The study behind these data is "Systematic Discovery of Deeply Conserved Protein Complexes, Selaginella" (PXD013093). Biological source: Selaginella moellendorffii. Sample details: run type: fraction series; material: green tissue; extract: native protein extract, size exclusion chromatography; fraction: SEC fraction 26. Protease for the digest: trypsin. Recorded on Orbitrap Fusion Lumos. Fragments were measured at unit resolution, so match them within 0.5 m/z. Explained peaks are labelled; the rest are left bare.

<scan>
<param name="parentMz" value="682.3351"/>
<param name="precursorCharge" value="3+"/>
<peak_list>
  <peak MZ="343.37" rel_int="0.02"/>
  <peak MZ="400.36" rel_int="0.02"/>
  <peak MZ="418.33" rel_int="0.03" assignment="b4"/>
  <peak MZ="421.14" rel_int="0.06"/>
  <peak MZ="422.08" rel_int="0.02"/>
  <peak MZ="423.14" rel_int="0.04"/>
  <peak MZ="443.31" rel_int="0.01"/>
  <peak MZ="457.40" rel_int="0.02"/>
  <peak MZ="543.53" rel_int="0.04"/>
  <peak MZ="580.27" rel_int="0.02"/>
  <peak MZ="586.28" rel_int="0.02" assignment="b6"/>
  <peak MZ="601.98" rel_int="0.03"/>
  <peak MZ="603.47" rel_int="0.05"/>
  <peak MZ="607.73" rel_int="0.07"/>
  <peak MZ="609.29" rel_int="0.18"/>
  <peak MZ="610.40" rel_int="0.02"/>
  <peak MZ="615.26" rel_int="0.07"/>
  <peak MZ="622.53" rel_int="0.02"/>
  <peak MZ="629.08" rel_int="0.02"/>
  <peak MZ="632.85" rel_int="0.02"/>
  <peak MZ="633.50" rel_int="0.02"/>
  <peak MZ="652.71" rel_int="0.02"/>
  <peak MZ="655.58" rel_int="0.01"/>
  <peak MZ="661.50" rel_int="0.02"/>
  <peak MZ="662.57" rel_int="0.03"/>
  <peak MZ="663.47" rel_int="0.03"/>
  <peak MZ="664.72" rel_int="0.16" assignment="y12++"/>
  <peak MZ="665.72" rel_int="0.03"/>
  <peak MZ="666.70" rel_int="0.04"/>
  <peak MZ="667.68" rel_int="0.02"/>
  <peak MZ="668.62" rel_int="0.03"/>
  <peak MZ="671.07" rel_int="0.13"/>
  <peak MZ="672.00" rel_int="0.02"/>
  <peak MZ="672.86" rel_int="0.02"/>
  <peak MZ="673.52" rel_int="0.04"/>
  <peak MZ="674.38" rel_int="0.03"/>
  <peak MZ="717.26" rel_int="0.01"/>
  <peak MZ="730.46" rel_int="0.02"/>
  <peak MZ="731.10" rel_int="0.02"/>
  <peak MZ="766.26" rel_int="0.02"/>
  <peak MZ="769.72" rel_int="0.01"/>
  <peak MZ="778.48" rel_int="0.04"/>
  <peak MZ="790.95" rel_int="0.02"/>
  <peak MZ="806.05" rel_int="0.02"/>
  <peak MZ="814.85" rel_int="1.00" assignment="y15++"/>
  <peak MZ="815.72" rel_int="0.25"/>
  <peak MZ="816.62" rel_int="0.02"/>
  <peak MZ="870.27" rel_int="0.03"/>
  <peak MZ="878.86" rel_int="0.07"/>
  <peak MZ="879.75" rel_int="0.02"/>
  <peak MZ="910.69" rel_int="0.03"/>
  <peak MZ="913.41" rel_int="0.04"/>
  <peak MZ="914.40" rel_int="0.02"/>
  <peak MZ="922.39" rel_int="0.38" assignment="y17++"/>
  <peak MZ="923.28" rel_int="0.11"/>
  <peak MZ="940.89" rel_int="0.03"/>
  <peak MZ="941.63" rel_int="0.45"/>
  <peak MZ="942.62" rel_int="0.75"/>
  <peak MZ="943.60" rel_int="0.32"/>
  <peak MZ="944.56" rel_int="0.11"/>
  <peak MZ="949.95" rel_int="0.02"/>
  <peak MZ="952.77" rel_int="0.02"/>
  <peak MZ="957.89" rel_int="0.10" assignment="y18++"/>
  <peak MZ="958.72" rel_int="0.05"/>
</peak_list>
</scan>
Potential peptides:
#1 MASQPAMNSNKPNNVSLNK (0.99)
Mods: none
Monoisotopic mass: 2043.9830 Da
Error: +0.2 ppm
Explained intensity: 31%
Backbone bonds with an ion: 5 of 18
Precursor neutral mass: 2043.983 Da